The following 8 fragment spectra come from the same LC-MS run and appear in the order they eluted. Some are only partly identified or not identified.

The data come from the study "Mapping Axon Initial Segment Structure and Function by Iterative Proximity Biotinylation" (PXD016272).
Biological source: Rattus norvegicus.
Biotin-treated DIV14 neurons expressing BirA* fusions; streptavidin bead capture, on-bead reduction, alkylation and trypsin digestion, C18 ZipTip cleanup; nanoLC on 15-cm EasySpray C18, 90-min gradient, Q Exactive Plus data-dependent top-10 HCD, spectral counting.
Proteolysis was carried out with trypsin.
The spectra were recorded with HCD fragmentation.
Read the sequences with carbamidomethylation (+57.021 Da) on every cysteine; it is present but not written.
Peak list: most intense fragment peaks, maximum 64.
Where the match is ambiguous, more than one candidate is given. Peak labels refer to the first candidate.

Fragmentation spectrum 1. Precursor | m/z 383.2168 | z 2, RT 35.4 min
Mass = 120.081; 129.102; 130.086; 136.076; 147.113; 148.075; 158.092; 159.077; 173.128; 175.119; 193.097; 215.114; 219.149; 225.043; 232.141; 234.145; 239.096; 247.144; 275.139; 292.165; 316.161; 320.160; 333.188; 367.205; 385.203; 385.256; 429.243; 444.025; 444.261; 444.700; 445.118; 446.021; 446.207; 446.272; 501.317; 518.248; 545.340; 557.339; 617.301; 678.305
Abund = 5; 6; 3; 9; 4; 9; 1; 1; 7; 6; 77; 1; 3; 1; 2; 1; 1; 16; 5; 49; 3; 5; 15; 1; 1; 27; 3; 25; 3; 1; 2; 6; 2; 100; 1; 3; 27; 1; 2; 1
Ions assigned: no assignments
Possible identities: unassigned
Neutral mass: 764.419 Da

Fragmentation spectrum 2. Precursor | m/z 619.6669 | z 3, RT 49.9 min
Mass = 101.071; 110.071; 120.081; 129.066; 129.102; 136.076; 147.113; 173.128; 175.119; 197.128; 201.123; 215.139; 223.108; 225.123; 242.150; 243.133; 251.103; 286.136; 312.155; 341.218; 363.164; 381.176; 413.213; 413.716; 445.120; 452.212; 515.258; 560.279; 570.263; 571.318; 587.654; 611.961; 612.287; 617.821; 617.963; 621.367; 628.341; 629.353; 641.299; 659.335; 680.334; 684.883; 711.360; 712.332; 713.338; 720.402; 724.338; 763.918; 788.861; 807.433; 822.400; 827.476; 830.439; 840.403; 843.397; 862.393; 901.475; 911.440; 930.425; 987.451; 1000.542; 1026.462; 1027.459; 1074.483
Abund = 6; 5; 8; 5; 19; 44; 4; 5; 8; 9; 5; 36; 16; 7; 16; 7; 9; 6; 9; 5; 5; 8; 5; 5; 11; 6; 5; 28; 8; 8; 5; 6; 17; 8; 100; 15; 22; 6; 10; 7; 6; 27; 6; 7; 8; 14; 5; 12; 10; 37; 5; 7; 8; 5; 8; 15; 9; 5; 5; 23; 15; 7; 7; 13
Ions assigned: 147.113 is y1 +K; 827.476 is y7; 571.318 is y10++ +SQV; 628.341 is y11++ +N; 684.883 is y12++ +L; 720.402 is y13++ +A; 763.918 is y14++ +S; 807.433 is y15++ +S; 243.133 is b2 +EI; 129.102 is y1-H2O; 225.123 is b2-H2O; 312.155 is b3-H2O; 215.139 is a2; 101.071 is immonium Q
Possible identities:
1. EISSALNSQVGIRPQEK picked at isotope +1 0.99
Molecular formula: C78H134N24O28
Neutral mass: 1855.979 Da (M+1 peak)
Residues the ladder does not order: E1-I2, S8-V10, G11-E16

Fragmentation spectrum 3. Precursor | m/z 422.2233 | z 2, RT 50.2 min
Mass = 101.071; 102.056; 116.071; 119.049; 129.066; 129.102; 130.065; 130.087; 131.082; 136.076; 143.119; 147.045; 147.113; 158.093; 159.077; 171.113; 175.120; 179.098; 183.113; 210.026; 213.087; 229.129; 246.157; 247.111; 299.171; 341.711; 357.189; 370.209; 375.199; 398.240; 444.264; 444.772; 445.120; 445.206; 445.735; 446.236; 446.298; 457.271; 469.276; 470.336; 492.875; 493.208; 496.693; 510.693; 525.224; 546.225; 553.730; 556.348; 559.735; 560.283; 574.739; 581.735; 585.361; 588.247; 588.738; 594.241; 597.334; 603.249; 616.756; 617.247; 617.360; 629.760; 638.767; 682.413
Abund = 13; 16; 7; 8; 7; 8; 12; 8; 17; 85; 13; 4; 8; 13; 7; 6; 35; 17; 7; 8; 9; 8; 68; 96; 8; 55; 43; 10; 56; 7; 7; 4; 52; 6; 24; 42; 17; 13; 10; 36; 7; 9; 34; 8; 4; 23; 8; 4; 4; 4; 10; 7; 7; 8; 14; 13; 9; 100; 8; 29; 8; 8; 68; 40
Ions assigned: 247.111 is y2 +PM; 398.240 is b4; 469.276 is b5 +A; 597.334 is b6 +Q; 129.102 is a2; 101.071 is immonium Q
Possible identities:
1. VGLQAQPM 0.30
2. something unlisted 0.70
Neutral mass: 842.432 Da

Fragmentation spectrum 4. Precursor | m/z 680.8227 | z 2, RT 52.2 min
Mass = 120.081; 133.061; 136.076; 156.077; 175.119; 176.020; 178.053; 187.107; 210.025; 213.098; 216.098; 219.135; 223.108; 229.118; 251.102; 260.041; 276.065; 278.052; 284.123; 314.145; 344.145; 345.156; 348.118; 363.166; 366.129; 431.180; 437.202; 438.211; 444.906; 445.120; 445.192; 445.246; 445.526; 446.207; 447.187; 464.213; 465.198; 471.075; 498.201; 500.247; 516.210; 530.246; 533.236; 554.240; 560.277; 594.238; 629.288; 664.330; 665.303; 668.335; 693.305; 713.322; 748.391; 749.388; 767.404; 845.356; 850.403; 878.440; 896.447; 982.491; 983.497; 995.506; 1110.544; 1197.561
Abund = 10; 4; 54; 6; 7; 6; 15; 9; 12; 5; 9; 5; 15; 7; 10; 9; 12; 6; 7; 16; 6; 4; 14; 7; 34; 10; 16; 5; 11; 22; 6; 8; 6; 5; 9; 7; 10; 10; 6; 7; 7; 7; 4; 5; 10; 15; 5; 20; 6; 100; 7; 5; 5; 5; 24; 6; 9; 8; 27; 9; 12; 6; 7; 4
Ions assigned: 156.077 is y1 +H; 213.098 is y2 +G; 314.145 is y3 +T; 500.247 is y5 +SV; 668.335 is y7 +PA; 767.404 is y8 +V; 896.447 is y9 +E; 995.506 is y10 +V; 1110.544 is y11 +D; 251.102 is b2 +YS; 366.129 is b3 +D; 465.198 is b4 +V; 594.238 is b5 +E; 693.305 is b6 +V; 749.388 is y8-H2O; 878.440 is y9-H2O; 348.118 is b3-H2O; 447.187 is b4-H2O; 223.108 is a2; 437.202 is a4; 187.107 is SV internal; 229.118 is VE internal; 344.145 is DVE internal; 431.180 is SDVE internal; 136.076 is immonium Y
Possible identities:
1. YSDVEVPASVTGH 0.99
Molecular formula: C59H89N15O22
Neutral mass: 1359.631 Da
Residues the ladder does not order: Y1-S2, P7-A8, S9-V10

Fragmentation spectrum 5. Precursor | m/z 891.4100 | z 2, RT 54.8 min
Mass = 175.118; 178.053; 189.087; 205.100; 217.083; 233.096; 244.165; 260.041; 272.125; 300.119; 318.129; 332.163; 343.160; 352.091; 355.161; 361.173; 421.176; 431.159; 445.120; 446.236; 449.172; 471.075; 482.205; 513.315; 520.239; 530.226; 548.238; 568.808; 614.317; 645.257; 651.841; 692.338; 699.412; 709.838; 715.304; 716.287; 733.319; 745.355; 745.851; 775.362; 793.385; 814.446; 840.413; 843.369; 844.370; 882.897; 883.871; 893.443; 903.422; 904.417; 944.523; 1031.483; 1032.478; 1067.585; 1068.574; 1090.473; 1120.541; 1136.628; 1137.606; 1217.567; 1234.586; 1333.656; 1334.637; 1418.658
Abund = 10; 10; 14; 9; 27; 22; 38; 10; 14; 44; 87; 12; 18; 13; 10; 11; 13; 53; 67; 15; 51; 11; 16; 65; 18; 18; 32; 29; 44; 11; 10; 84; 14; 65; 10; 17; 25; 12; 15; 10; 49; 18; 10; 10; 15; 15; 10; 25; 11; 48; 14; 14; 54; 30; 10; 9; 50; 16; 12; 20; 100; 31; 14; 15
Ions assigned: 244.165 is y2 +PK; 482.205 is y4 +GT(ph); 692.338 is y6 +PL; 793.385 is y7 +T; 1120.541 is y10 +AQQ; 1234.586 is y11 +N; 1333.656 is y12 +V; 217.083 is b2 +SE; 318.129 is b3 +T; 449.172 is b4 +M; 548.238 is b5 +V; 733.319 is b7 +NA; 1090.473 is b10 +QQT; 904.417 is y8-NH3; 1031.483 is y9-H2O; 1032.478 is y9-NH3; 1217.567 is y11-NH3; 568.808 is y11-H3PO4++; 300.119 is b3-H2O; 431.159 is b4-H2O; 530.226 is b5-H2O; 645.257 is b6-NH3; 715.304 is b7-H2O; 716.287 is b7-NH3; 843.369 is b8-H2O; 189.087 is a2; 421.176 is a4; 882.897 is p-NH3++; 205.100 is TM-CO internal; 233.096 is TM internal; 332.163 is TMV internal
Possible identities:
1. SETMVNAQQTPLGT(ph)PK 0.95
Molecular formula: C71H121N20O29PS
Neutral mass: 1780.805 Da
Residues the ladder does not order: S1-E2, P11-L12, G13-T14, P15-K16

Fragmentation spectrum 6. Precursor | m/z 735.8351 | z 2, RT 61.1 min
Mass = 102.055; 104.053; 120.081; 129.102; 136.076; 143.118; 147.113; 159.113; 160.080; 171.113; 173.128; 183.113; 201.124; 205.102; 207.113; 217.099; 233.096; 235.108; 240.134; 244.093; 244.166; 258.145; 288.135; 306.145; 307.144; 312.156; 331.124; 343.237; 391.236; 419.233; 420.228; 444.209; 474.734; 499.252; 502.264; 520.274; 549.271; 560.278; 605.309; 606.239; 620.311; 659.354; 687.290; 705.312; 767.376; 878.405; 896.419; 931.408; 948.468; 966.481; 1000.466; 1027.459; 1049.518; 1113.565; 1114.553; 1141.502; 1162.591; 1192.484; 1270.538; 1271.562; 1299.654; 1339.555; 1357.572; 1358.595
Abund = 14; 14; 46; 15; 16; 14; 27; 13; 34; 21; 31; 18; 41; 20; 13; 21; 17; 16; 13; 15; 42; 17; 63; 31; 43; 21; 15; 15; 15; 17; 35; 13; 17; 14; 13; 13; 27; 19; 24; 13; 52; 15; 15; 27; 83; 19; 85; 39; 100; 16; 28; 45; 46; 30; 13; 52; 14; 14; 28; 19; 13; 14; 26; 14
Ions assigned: 147.113 is y1 +K; 307.144 is y2 +C; 420.228 is y3 +L; 549.271 is y4 +E; 620.311 is y5 +A; 767.376 is y6 +F; 896.419 is y7 +E; 1027.459 is y8 +M; 1141.502 is y9 +N; 1270.538 is y10 +E; 1357.572 is y11 +S; 201.124 is b2 +LS; 444.209 is b4 +EN; 129.102 is y1-H2O; 878.405 is y7-H2O; 1339.555 is y11-H2O; 183.113 is b2-H2O; 312.156 is b3-H2O; 173.128 is a2; 244.093 is EN internal; 331.124 is SEN internal; 102.055 is immonium E; 104.053 is immonium M; 120.081 is immonium F
Possible identities:
1. LSENMEFAELCK 0.99
Molecular formula: C62H99N15O22S2
Neutral mass: 1469.656 Da
Residues the ladder does not order: none

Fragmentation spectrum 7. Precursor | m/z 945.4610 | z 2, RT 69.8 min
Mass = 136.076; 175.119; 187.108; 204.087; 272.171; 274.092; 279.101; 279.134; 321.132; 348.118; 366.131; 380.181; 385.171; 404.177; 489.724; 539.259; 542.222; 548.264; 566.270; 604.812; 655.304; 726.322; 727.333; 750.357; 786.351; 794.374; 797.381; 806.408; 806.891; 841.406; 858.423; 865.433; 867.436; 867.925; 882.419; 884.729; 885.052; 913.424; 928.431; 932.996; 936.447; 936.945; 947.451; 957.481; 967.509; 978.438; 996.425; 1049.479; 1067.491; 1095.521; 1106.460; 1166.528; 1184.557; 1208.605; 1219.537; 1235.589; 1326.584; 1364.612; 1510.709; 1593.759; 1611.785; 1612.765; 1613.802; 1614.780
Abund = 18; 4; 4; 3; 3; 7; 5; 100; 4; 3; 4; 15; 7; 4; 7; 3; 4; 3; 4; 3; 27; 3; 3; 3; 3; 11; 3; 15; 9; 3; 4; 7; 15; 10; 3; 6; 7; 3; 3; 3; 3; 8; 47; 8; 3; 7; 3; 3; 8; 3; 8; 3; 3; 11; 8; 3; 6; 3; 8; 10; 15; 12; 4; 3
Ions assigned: 279.134 is y2 +PY; 380.181 is y3 +T; 858.423 is y15++; 542.222 is b5; 655.304 is b6 +L; 865.433 is b8 +PL; 1095.521 is b10 +TE; 548.264 is b10++; 1208.605 is b11 +L; 604.812 is b11++; 1510.709 is b14 +SSQ; 1611.785 is b15 +T; 806.408 is b15++; 539.259 is b10-H2O++; 1593.759 is b15-H2O; 797.381 is b15-H2O++; 936.447 is p-H2O++; 936.945 is p-NH3++; 404.177 is SSQT internal; 136.076 is immonium Y
Possible identities:
1. SSHTELPLTELSSQTPY 0.99
Molecular formula: C82H128N20O31
Neutral mass: 1888.907 Da
Residues the ladder does not order: H3-E5, P7-L8, T9-E10, S12-Q14, P16-Y17

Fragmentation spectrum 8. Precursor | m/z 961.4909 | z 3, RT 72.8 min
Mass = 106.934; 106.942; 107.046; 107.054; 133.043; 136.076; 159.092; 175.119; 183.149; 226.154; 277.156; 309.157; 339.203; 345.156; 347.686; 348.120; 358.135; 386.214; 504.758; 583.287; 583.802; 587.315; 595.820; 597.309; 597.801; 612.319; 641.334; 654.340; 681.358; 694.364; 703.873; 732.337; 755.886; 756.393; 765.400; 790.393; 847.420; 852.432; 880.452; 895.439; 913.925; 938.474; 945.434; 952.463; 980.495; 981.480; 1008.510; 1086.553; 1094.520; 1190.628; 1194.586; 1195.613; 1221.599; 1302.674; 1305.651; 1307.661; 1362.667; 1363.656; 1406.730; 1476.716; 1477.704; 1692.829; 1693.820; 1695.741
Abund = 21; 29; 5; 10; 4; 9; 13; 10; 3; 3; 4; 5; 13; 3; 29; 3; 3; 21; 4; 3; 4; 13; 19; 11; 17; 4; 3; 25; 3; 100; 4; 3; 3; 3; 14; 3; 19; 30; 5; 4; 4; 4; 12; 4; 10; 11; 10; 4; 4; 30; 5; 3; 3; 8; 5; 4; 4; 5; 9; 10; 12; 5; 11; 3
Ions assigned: 175.119 is y1 +R; 386.214 is y3 +PN; 597.309 is y5 +PN; 694.364 is y6 +P; 347.686 is y6++; 765.400 is y7 +A; 852.432 is y8 +S; 980.495 is y9 +Q; 1190.628 is y11 +PL; 595.820 is y11++; 1305.651 is y12 +D; 1362.667 is y13 +G; 1476.716 is y14 +N; 358.135 is b4; 583.287 is b6 +PK; 880.452 is b9 +PTV; 1008.510 is b10 +Q; 504.758 is b10++; 1194.586 is b11 +W; 597.801 is b11++; 1307.661 is b12 +L; 654.340 is b12++; 1406.730 is b13 +V; 703.873 is b13++; 1692.829 is b16 +NGD; 895.439 is b17++ +P; 226.154 is PK internal; 309.157 is PPN internal; 339.203 is PLQ internal; 159.092 is immonium W
Possible identities:
1. AN(deam)GNPKPTVQWLVNGDPLQSAPPNPNR 0.85
2. ANGN(deam)PKPTVQWLVNGDPLQSAPPNPNR 0.10
Too few site-determining ions to place the modification firmly.
Molecular formula: C126H196N38O40
Neutral mass: 2881.451 Da
Residues the ladder does not order: A1-N4, P5-K6, P7-V9, P23-N24, P25-N26